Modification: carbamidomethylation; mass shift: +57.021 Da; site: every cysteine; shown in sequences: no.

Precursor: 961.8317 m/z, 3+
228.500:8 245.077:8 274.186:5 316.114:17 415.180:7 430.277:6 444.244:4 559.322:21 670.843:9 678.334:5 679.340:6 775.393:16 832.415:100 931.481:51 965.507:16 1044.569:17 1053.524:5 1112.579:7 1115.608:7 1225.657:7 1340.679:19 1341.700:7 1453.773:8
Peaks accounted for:
245.077 internal DE
274.186 y2
316.114 internal ADE
415.180 internal DLAD
430.277 y4
444.244 b5
559.322 y5
670.843 b13^2
775.393 y7
832.415 y8
931.481 y9
965.507 b10
1044.569 y10
1112.579 b11
1115.608 y11
1225.657 b12
1340.679 b13
1453.773 b14
Putative peptide: SVTGVVDHGLFLDLADEALVGTDEGVVR
Confidence in the match: very high, 99%
Mods: none
Chemical formula: C126H203N33O44
Mass error: +2.5 ppm
Explained intensity: 91%
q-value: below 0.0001
Protein: Ribose-5-phosphate isomerase A (rpiA, B8GYT0)
Taxon: Caulobacter vibrioides
Measured neutral mass: 2882.473 Da

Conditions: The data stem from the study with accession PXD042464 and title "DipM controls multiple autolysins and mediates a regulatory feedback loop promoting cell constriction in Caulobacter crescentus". Sample: Caulobacter vibrioides. Experimental condition: strain: NA1000 derivative; material: cells; extract: anti-FLAG co-immunoprecipitation after formaldehyde crosslinking. enzyme=trypsin. The spectra come from Q Exactive Plus, and fragmentation was by HCD.